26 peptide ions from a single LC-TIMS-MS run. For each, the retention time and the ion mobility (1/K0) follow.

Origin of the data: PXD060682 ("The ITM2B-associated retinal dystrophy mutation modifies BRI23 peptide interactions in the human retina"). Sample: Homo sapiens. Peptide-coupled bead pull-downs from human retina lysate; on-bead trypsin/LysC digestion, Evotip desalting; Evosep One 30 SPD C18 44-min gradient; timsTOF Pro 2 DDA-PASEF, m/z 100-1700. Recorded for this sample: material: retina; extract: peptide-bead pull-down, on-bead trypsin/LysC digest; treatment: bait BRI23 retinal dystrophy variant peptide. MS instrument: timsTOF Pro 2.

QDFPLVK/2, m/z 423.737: 22.0 min, 1/K0 0.838
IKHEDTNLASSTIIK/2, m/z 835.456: 14.5 min, 1/K0 1.105
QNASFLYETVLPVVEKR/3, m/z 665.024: 38.6 min, 1/K0 0.966
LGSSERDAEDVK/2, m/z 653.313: 6.7 min, 1/K0 0.966
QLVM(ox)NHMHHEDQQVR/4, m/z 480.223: 8.4 min, 1/K0 0.795
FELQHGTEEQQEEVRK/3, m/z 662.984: 11.6 min, 1/K0 0.912
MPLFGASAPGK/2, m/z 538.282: 25.7 min, 1/K0 0.862
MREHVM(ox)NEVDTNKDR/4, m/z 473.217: 5.8 min, 1/K0 0.788
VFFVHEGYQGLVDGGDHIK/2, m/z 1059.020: 29.7 min, 1/K0 1.238
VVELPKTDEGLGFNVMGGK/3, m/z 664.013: 32.8 min, 1/K0 0.947
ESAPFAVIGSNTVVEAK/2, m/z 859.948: 32.2 min, 1/K0 1.111
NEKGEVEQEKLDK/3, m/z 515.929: 6.4 min, 1/K0 0.794
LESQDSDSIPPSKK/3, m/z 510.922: 7.3 min, 1/K0 0.789
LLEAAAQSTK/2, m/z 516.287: 10.1 min, 1/K0 0.860
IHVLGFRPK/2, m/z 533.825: 16.5 min, 1/K0 0.901
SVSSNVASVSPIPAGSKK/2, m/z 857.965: 16.2 min, 1/K0 1.125
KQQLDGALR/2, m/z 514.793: 9.0 min, 1/K0 0.836
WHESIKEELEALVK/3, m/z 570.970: 35.3 min, 1/K0 0.864
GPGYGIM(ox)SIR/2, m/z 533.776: 26.9 min, 1/K0 0.864
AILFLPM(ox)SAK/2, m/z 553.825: 37.6 min, 1/K0 0.881
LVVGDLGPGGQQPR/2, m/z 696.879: 22.2 min, 1/K0 0.998
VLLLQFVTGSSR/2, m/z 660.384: 40.8 min, 1/K0 0.945
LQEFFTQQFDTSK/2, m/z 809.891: 31.8 min, 1/K0 1.071
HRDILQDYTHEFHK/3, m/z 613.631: 19.9 min, 1/K0 0.872
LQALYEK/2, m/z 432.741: 13.8 min, 1/K0 0.788
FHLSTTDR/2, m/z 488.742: 11.7 min, 1/K0 0.834